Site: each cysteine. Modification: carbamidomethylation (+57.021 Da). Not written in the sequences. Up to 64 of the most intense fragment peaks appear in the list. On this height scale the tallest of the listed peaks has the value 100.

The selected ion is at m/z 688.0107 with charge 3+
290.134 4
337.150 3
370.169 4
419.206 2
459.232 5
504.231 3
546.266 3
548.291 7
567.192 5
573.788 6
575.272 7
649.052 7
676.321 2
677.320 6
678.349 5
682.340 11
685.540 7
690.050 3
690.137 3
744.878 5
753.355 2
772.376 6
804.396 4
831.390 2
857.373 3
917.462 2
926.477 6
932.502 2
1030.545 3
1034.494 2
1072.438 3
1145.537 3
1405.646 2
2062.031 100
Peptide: QRDEQIFDLIQEEKDR
Conf.: fairly high, 90%
Modified residues: none; Theoretical neutral mass: 2061.0127 Da; Mass error: -1.2 ppm; Explained intensity: 56%; Protein match: Serine hydroxymethyltransferase (glyA, A5FEF4); Species: Flavobacterium johnsoniae; Observed mass: 2061.010 Da; Order not shown by the fragments: Q1-F7, E12-R16
Fragment ions:
ion	m/z
y5	676.32
y6	804.40
y8	1030.55
b7	917.46
b7^2	459.23
b9	1145.54
b6-NH3	753.36
parent-NH3^3	682.34
parent	2062.03

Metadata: Origin (species): Flavobacterium johnsoniae. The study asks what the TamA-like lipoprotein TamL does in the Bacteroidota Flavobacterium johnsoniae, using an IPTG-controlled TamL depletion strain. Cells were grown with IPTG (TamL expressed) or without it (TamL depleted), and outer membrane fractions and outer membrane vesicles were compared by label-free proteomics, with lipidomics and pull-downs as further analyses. The sample: medium: CYE medium. The proteins were cleaved with trypsin. The experiment used timsTOF Pro as its mass spectrometer.